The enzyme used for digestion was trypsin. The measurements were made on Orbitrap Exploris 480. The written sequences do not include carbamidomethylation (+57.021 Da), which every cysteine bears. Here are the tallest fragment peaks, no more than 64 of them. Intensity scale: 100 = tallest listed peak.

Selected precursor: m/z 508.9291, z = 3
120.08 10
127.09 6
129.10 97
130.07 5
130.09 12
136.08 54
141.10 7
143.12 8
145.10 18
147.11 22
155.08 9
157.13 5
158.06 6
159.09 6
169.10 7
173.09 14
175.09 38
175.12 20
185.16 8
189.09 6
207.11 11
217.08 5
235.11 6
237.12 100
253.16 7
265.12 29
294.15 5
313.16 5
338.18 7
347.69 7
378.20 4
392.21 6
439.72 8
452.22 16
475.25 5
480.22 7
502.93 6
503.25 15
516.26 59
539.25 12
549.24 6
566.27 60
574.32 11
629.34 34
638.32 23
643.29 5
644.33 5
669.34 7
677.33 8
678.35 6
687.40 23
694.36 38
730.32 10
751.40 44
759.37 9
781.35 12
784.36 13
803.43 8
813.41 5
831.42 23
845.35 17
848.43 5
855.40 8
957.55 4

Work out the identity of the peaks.
y1: 175.12
y2: 338.18
y3: 452.22
y4: 566.27
y5: 694.36
y5(2+): 347.69
b4: 516.26
b5: 629.34
b6: 831.42
y4-NH3: 549.24
y5-NH3: 677.33
b2-NH3: 253.16
b2-NH3(2+): 127.09
b6-H2O: 813.41
a6: 803.43
p-H2O(3+): 502.93
p-NH3(3+): 503.25
immonium Y: 136.08
immonium W: 159.09

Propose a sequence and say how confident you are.
LRMDLW[Oxidation]KNNYR, 95%
Looks chimeric with: TYLVM[Oxidation]GTSK, charge 2, m/z 508.26; its peaks: y1 147.11, b2 265.12, b3 378.20, y4 392.21, y5 539.25, y6 638.32, y7 751.40